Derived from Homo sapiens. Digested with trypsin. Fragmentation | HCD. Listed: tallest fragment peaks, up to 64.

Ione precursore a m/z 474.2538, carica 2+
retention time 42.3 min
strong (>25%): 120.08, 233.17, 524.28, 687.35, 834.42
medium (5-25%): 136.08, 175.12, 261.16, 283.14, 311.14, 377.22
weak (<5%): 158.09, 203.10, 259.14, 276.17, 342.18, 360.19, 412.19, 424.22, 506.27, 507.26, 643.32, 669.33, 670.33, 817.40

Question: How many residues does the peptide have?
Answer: Number of residues: 7.

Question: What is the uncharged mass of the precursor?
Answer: 946.493 Da = 2 × (m/z − 1.00728).

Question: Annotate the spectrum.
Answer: Imm-F = 120.08, Imm-Y = 136.08, y1-NH3+ = 158.09, y1+ = 175.12, internal TT = 203.10, a2+ = 233.17, y2-NH3+ = 259.14, b2+ = 261.16, y2+ = 276.17, internal FY-CO = 283.14, internal FY = 311.14, y3-NH3+ = 360.19, y3+ = 377.22, internal YFT = 412.19, b3+ = 424.22, y4-H2O+ = 506.27, y4-NH3+ = 507.26, y4+ = 524.28, y5-H2O+ = 669.33, y5-NH3+ = 670.33, y5+ = 687.35, y6-NH3+ = 817.40, y6+ = 834.42

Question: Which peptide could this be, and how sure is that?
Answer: IFYFTTR
Probability correct: 98%

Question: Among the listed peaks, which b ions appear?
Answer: b2 and b3.